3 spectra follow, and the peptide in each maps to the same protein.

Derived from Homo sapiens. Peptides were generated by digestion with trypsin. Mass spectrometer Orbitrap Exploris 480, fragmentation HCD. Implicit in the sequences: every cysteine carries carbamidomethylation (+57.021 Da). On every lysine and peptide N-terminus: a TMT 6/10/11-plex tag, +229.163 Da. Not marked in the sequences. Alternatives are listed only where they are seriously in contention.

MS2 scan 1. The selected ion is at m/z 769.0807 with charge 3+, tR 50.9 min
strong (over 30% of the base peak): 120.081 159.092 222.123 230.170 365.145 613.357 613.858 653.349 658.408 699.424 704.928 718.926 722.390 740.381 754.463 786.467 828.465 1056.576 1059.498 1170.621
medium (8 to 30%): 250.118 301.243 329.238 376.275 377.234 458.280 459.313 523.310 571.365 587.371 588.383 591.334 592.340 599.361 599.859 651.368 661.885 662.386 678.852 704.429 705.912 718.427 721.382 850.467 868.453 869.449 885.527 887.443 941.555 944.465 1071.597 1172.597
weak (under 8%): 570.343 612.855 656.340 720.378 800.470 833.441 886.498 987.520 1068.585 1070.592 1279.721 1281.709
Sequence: LDLQEIN[Deamidated]NWVQAQM[Oxidation]K (good, 95%)
Labelled peaks: imm. W = 159.092; tag ion = 230.170; y1 = 376.275; b2 = 458.280; y2-CH4SO = 459.313; y2 = 523.310; b3 = 571.365; y3-CH4SO = 587.371; y3 = 651.368; y4-CH4SO = 658.408; b4 = 699.424; y5-CH4SO = 786.467; a5 = 800.470; b5 = 828.465; y5-NH3 = 833.441; y5 = 850.467; b6 = 941.555; b7 = 1056.576; b8 = 1170.621

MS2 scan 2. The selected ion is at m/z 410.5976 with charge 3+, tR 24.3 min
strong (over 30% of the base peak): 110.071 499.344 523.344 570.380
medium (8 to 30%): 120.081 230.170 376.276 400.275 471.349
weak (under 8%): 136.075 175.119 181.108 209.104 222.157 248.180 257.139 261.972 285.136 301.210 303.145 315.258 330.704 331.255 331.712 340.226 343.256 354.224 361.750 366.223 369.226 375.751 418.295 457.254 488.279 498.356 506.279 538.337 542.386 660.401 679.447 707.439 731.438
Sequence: LGVAHFK (firm, 99%)
Labelled peaks: imm. H = 110.071; imm. F = 120.081; int AH-CO = 181.108; int AH = 209.104; tag ion = 230.170; int HF-CO = 257.139; int HF = 285.136; a1 = 315.258; y3²⁺ = 330.704; b1 = 343.256; b5²⁺ = 354.224; y4²⁺ = 366.223; y1 = 376.276; b2 = 400.275; a3 = 471.349; b3 = 499.344; y2 = 523.344; a4 = 542.386; b4 = 570.380; y3 = 660.401; a5 = 679.447; b5 = 707.439; y4 = 731.438

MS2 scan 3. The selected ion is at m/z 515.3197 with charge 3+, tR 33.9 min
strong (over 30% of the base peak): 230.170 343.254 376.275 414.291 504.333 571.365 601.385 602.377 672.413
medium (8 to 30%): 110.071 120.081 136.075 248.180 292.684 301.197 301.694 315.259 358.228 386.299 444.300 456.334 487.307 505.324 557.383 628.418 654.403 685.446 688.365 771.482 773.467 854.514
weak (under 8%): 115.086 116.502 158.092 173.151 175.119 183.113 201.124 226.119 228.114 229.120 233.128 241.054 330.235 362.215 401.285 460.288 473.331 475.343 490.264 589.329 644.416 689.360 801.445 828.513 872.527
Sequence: LLDTVTAPQK (firm, 99%)
Labelled peaks: int TV-H2O = 183.113; int TV = 201.124; int PQ = 226.119; int LD = 229.120; tag ion = 230.170; y3-NH3²⁺ = 292.684; y3²⁺ = 301.197; a1 = 315.259; b1 = 343.254; y1 = 376.275; b2 = 456.334; y2 = 504.333; b3 = 571.365; y3 = 601.385; a4 = 644.416; b4-H2O = 654.403; b4 = 672.413; b5 = 771.482; y5 = 773.467; b6-H2O = 854.514; b6 = 872.527

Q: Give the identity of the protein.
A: Pigment epithelium-derived factor (SERPINF1, P36955).

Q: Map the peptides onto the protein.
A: LLDTVTAPQK (125-134), LDLQEINNWVQAQMK (175-189), LGVAHFK (208-214).

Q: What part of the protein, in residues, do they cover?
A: They cover 32 of 418 residues (8%).